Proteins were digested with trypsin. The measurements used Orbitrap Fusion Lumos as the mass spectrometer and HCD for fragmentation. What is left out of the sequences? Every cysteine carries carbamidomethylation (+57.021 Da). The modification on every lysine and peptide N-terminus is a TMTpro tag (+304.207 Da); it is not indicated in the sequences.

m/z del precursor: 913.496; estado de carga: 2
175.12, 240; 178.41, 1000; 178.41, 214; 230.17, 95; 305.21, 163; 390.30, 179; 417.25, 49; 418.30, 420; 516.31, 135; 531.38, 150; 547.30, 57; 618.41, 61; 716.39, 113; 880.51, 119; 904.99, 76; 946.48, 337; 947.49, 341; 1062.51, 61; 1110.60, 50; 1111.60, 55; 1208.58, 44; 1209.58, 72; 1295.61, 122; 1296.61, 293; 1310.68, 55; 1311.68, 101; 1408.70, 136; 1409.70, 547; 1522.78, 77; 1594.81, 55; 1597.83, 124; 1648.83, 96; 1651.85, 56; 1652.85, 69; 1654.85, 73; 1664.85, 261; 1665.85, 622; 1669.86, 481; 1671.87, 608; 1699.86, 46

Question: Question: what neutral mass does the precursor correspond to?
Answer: 1824.977 Da, where the mass equals 2 times (m/z − 1.00728).

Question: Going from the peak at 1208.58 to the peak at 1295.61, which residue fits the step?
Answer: Subtraction gives 87.03, which matches the residue mass of serine (S) (87.03).

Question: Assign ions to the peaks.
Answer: 175.12 (y1), 305.21 (tag ion), 390.30 (a1), 417.25 (y3), 418.30 (b1), 516.31 (y4), 531.38 (b2), 618.41 (b3), 716.39 (y6), 880.51 (b5), 946.48 (y8), 947.49 (y8 isotope), 1110.60 (b7), 1111.60 (b7 isotope), 1208.58 (y10), 1295.61 (y11), 1310.68 (b9), 1408.70 (y12)

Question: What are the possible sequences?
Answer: ILSFDTEAEVLER
Confidence in the match: 99%

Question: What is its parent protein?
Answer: 4-trimethylaminobutyraldehyde dehydrogenase (ALDH9A1, P49189), residues 399 to 411.

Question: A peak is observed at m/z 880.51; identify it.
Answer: Peak at m/z 880.51, assigned b5: the first 5 residues (ILSFD), charge 1+.